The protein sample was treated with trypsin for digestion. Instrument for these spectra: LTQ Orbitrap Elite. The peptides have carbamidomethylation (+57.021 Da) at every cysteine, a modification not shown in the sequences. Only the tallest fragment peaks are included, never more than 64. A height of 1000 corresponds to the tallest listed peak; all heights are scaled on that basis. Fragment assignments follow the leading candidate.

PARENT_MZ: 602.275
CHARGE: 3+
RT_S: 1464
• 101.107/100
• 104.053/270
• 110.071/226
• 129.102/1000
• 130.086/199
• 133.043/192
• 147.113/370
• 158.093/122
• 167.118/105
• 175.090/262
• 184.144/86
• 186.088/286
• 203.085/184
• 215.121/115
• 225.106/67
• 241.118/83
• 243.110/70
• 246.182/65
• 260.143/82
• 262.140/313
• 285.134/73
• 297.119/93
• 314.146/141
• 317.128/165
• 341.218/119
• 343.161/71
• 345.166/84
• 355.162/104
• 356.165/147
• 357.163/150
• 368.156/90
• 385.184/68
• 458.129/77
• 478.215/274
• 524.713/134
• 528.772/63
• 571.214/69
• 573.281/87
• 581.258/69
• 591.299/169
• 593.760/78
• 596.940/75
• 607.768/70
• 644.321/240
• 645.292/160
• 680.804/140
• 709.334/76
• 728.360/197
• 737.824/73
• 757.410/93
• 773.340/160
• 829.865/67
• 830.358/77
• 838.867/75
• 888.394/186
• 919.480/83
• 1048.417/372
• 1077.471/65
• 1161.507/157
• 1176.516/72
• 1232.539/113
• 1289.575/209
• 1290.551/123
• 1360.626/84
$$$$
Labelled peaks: 129.102 y1-H2O, 1048.417 y8, 147.113 y1, 262.140 y2, 186.088 internal AN, 478.215 y4, 104.053 Imm-M, 175.090 internal MA-CO, 644.321 b7, 110.071 Imm-H, 1289.575 y11, 130.086 y1-NH3, 728.360 y6, 133.043 Imm-C(cam), 888.394 y7, 203.085 internal MA, 591.299 y5, 317.128 internal MAN, 773.340 y14²⁺, 645.292 y11²⁺, 1161.507 y9, 356.165 y6-NH3²⁺, 314.146 b7-NH3²⁺, 680.804 y12²⁺, 524.713 y8²⁺, 158.093 internal AN-CO, 1232.539 y10, 101.107 a1, 757.410 b8, 573.281 b6, 260.143 b2, 830.358 y15-NH3²⁺, 458.129 internal CCH, 838.867 y15²⁺, 737.824 y13²⁺, 607.768 b11²⁺, 243.110 internal NAG, 571.214 internal ICCH, 581.258 y9²⁺, 829.865 b15²⁺, 1077.471 b10
Interpretation: KMANAGAICCHLSEDK (prob. 0.99)
Mods: only the fixed ones | Elemental formula: C72H121N23O25S3 | Matched intensity: 79% | Cleavages seen: 14 of 15 | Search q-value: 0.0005 | Observed mass: 1803.803 Da